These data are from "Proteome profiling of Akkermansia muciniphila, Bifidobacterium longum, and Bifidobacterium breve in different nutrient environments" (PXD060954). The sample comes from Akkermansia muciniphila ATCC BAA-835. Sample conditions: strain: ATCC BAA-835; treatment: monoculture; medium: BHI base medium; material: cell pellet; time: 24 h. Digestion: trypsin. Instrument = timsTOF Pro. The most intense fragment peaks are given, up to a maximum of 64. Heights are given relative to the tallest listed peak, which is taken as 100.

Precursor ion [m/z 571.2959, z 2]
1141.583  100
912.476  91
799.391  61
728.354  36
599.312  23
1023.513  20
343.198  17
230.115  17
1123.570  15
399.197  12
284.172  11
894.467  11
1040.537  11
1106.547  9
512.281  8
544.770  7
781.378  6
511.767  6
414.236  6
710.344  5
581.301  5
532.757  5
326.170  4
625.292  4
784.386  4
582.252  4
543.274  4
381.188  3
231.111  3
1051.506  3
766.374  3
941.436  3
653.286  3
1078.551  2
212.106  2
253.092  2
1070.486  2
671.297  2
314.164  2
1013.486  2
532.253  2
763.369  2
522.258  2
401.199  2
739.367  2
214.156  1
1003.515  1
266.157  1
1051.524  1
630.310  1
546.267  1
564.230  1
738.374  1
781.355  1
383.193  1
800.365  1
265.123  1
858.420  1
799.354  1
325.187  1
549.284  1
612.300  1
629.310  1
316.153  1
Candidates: {"TQLAESIDHK": "almost certain"}
PTMs: none; Formula: C48H80N14O18; Explained intensity: 83%; Backbone bonds with an ion: 8 of 9; Organism: Akkermansia muciniphila; Measured neutral mass: 1140.577 Da; Specificity: one end was not made by the enzyme; Order not shown by the fragments: H9-K10
Assigned peaks:
1141.583  100 <precursor>
912.476  91 <y(8)>
799.391  61 <y(7)>
728.354  36 <y(6)>
599.312  23 <y(5)>
1023.513  20 <y(9)-NH3>
343.198  17 <b(3)>
230.115  17 <b(2)>
1123.570  15 <?>
399.197  12 <y(3)>
284.172  11 <y(2)>
894.467  11 <y(8)-H2O>
1040.537  11 <y(9)>
1106.547  9 <?>
512.281  8 <y(4)>
544.770  7 <?>
781.378  6 <y(7)-H2O>
511.767  6 <y(9)-H2O++>
414.236  6 <b(4)>
710.344  5 <y(6)-H2O>
581.301  5 <y(5)-H2O>
532.757  5 <?>
326.170  4 <b(3)-NH3>
625.292  4 <?>
784.386  4 <?>
582.252  4 <?>
543.274  4 <b(5)>
381.188  3 <y(3)-H2O>
231.111  3 <?>
1051.506  3 <?>
766.374  3 <?>
941.436  3 <?>
653.286  3 <?>
1078.551  2 <?>
212.106  2 <b(2)-H2O>
253.092  2 <internal-DH>
1070.486  2 <?>
671.297  2 <?>
314.164  2 <?>
1013.486  2 <?>
532.253  2 <?>
763.369  2 <?>
522.258  2 <?>
401.199  2 <?>
739.367  2 <?>
214.156  1 <?>
1003.515  1 <?>
266.157  1 <?>
1051.524  1 <?>
630.310  1 <b(6)>
546.267  1 <?>
564.230  1 <?>
738.374  1 <?>
781.355  1 <?>
383.193  1 <?>
800.365  1 <?>
265.123  1 <?>
858.420  1 <b(8)>
799.354  1 <?>
325.187  1 <b(3)-H2O>
549.284  1 <?>
612.300  1 <b(6)-H2O>
629.310  1 <?>
316.153  1 <?>